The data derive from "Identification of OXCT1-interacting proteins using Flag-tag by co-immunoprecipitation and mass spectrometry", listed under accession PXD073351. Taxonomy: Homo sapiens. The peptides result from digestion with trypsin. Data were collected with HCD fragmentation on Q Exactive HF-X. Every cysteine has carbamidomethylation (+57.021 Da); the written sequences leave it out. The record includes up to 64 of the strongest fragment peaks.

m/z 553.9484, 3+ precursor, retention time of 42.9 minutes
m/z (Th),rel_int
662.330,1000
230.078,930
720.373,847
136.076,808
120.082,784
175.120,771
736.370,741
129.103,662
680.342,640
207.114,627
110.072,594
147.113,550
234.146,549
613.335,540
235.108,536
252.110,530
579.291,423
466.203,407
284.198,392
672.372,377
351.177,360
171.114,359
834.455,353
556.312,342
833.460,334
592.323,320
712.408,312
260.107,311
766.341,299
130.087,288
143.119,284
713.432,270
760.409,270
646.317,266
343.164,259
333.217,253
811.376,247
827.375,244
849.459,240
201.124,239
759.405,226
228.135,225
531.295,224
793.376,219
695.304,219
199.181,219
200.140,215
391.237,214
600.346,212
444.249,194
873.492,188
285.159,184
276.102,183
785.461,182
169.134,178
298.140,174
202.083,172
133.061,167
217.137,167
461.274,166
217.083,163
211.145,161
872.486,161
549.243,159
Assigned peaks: 110.07 imm(H); 129.10 y1-H2O; 130.09 y1-NH3; 147.11 y1; 234.15 y2; 252.11 b3; 260.11 GAM internal; 333.22 y3; 351.18 b4; 444.25 y4-NH3; 461.27 y4; 466.20 b5; 579.29 b6; 662.33 b7-H2O; 680.34 b7; 720.37 y7; 827.38 b8; 833.46 y8
Candidate peptides:
1) GGHVDLTM(ox)LGAMQVSK | 70%
2) GGHVDLTMLGAM(ox)QVSK | 25%
Same sequence; the site is what is uncertain.
Source protein: Succinyl-CoA:3-ketoacid coenzyme A transferase 1, mitochondrial (OXCT1, P55809) | Residues: 391-406 | Measured neutral mass: 1658.823 Da